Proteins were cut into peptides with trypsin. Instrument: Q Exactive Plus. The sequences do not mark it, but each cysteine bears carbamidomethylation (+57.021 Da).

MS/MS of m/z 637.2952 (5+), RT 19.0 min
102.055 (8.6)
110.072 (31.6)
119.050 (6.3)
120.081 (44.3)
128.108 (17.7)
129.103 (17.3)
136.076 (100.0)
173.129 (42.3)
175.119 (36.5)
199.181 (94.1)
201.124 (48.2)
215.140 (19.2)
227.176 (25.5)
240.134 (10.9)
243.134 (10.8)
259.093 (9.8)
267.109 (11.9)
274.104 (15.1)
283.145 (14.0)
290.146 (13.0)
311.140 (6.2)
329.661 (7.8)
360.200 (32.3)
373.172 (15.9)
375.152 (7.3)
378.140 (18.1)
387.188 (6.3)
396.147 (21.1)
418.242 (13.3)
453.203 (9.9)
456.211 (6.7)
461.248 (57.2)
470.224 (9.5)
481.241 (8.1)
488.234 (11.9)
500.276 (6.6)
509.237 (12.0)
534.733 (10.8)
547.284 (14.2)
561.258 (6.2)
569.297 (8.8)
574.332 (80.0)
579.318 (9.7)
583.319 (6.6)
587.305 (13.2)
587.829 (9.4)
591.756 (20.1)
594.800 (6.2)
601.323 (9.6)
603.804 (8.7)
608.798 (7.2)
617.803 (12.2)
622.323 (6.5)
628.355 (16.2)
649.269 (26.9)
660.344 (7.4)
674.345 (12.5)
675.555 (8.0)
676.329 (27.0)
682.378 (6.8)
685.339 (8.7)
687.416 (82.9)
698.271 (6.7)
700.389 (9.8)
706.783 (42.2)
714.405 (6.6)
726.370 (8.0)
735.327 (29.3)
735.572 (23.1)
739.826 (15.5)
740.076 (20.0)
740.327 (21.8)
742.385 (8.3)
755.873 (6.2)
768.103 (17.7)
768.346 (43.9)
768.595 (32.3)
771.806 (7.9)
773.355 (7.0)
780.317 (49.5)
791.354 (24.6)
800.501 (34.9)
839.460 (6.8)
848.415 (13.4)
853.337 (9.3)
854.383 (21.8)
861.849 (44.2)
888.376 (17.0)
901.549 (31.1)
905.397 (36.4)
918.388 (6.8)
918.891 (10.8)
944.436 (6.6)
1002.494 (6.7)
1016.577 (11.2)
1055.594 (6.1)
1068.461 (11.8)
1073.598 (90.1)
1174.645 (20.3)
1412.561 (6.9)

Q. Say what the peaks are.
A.
102.055: Imm-E
110.072: Imm-H
120.081: Imm-F
136.076: Imm-Y
175.119: y1
199.181: a2
227.176: b2
290.146: y2
329.661: y5-H2O^2
373.172: int(EKD)
387.188: int(KEE)
418.242: y3
453.203: y7^2
500.276: int(ELKE)
509.237: int(IEEH)
534.733: y8^2
547.284: y4
591.756: y9^2
622.323: b5
649.269: y10^2
674.345: b11^2
676.329: y5
698.271: y11-NH3^2
706.783: y11^2
726.370: int(PELKEE)
771.806: y12-NH3^2
780.317: y12^2
791.354: y6
848.415: b7
853.337: y13-NH3^2
854.383: y20^3
861.849: y13^2
888.376: y7-NH3
905.397: y7
918.388: y14^2
918.891: y14^2 iso1
1068.461: y8
1412.561: y11

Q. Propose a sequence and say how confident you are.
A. IIEEHPELKEEIYFDDNYNDEEKDR (prob. 0.99)

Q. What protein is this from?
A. Osmiophilic body protein G377 (PF3D7_1250100, Q8I4T3), residues 2289 to 2313.

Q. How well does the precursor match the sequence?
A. Calc. m/z 637.2946, error +1.0 ppm.